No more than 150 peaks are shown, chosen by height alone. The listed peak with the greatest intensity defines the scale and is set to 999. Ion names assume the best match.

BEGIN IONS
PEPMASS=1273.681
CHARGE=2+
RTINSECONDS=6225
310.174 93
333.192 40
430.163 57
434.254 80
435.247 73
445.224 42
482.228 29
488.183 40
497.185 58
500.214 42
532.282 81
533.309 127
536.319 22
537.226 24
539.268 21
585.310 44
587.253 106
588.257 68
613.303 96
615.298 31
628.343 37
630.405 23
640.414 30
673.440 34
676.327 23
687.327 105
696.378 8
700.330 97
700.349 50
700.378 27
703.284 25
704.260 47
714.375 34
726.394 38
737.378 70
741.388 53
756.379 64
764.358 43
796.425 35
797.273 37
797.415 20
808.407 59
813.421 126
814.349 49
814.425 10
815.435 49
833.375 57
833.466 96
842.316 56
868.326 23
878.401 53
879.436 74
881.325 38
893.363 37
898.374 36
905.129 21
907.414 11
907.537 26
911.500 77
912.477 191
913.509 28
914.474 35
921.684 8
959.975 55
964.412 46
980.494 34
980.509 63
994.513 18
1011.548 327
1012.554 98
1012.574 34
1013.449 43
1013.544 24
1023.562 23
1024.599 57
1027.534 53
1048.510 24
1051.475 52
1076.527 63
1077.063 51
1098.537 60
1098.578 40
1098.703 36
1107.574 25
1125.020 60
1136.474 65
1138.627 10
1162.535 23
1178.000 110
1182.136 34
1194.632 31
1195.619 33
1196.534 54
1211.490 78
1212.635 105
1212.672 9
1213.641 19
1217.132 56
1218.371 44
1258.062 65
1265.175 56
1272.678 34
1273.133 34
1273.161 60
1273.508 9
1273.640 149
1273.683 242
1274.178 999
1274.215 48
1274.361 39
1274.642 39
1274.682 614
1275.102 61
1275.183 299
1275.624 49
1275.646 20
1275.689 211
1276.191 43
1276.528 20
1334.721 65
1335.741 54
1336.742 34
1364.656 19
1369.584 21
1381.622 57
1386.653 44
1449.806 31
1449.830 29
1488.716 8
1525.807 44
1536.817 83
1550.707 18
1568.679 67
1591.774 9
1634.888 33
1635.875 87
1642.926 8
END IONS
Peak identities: 333.19 (y2) | 500.21 (int(PDC[+71.0371]I)) | 533.31 (y4) | 587.25 (b5) | 588.26 (b5 iso1) | 613.30 (int(PDC[+71.0371]II)) | 696.38 (y5) | 700.33 (b6) | 797.42 (y6) | 813.42 (b7) | 814.43 (b7 iso1) | 912.48 (b8) | 1011.55 (b9) | 1012.55 (b9 iso1) | 1098.58 (b10) | 1138.63 (y9) | 1194.63 (b11-H2O) | 1195.62 (b11-NH3) | 1212.64 (b11) | 1213.64 (b11 iso1) | 1265.18 (parent-NH3²⁺) | 1273.68 (parent²⁺) | 1334.72 (y11) | 1634.89 (y14)
Proposed peptide: SPDC[+71.0371]IIIVVSNPVDILTYVTWK (35%); or PSDC[+71.0371]IIIVVSNPVDILTYVTWK (10%); or none of these (55%)
Measured neutral mass: 2545.347 Da

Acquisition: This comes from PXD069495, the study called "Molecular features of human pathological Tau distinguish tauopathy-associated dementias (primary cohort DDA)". This one is from Homo sapiens. The sample: material: cerebral cortex; clinical group: Alzheimer disease; extract: sarkosyl-insoluble fraction. Proteins were subjected to digestion with trypsin. The instrument in this experiment was timsTOF Pro.